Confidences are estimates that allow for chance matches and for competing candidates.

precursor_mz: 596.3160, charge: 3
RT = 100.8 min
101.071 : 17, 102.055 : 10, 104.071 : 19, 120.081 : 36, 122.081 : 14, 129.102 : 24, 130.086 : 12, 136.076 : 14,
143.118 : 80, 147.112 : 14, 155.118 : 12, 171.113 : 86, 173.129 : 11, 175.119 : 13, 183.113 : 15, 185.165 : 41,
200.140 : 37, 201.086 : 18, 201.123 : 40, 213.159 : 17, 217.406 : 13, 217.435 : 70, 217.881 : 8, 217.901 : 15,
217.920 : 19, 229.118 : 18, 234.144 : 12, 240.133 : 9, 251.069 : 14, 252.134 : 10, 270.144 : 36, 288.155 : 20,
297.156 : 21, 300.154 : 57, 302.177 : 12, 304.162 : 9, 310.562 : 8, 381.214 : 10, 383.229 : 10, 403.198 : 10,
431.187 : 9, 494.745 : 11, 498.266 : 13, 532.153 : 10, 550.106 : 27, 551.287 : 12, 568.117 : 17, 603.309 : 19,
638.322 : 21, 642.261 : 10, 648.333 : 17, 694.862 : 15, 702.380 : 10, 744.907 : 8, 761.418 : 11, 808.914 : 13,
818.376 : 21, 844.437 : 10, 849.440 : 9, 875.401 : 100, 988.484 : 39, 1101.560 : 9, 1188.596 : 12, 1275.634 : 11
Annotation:
  147.112 y1 +K
  234.144 y2 +S
  381.214 y3 +F
  818.376 y7
  875.401 y8 +G
  988.484 y9 +L
  494.745 y9²⁺
  1101.560 y10 +L
  551.287 y10²⁺
  1188.596 y11 +S
  1275.634 y12 +S
  638.322 y12²⁺
  694.862 y13²⁺ +L
  808.914 y15²⁺ +EV
  844.437 y16²⁺ +A
  171.113 b2 +VA
  300.154 b3 +E
  129.102 y1-H2O
  130.086 y1-NH3
  143.118 a2
  173.129 internal LS-CO
  183.113 internal LS-H2O
  185.165 internal VL-CO
  201.086 internal AE
  201.123 internal LS
  213.159 internal VL
  229.118 internal EV
  270.144 internal LSS-H2O
  288.155 internal LSS
  102.055 E immonium
  120.081 F immonium
Match: VAEVLSSLLGGEGH(cam)FSK
Certainty: 0.50
Other candidates: VAEVLSSLLGGE(cam)GHFSK, 0.20
The fragments leave the site open.
Neutral mass: 1785.926 Da

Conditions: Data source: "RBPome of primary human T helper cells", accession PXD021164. The sample was taken from Homo sapiens. The study maps RNA-binding proteins (the RBPome) of primary T helper cells by UV crosslinking followed by oligo-dT RNA interactome capture and orthogonal organic phase separation. This human RNA interactome capture subset compares UV-crosslinked with non-crosslinked CD4+ T cell blasts cultured under TH0 conditions from separate donors, plus one induced regulatory T cell sample. Recorded for this sample: material: CD4+ T helper cells (TH0 culture); treatment: UV crosslinking; extract: oligo-dT RNA interactome capture eluate, RNase treated. Protease for the digest: trypsin. Acquired on Q Exactive HF with HCD.